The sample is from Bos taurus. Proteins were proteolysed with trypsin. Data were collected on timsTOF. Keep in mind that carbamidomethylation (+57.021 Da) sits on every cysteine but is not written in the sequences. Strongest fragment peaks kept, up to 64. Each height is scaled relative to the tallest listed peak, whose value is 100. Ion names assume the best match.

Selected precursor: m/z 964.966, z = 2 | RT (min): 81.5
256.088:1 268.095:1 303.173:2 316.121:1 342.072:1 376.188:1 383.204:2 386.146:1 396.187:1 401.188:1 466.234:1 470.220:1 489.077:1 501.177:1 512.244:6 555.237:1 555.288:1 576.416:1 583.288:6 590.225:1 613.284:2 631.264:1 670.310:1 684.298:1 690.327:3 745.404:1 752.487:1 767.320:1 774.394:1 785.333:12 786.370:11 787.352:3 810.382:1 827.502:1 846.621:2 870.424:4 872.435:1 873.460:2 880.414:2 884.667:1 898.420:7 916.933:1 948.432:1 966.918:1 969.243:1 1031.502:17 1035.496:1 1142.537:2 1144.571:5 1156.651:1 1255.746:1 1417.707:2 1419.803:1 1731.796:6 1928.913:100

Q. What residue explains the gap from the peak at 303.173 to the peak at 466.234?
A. gap=163.061; residue=tyrosine (Y); residue mass=163.063

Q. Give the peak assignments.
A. y2 +QR = 303.173, y3 +Y = 466.234, y5 +SH = 690.327, y8 +PFP = 1031.502, y9 +L = 1144.571, b3 +PVW = 383.204, b4 +E = 512.244, b5 +A = 583.288, b6 +S = 670.310, b7 +D = 785.333, b8 +L = 898.420, b10 +PF = 1142.537, b7-H2O = 767.320, b8-H2O = 880.414, a5 = 555.288, a8 = 870.424, precursor = 1928.913

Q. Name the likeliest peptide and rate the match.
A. PVWEASDLPFPSHYQR
Confidence: 99%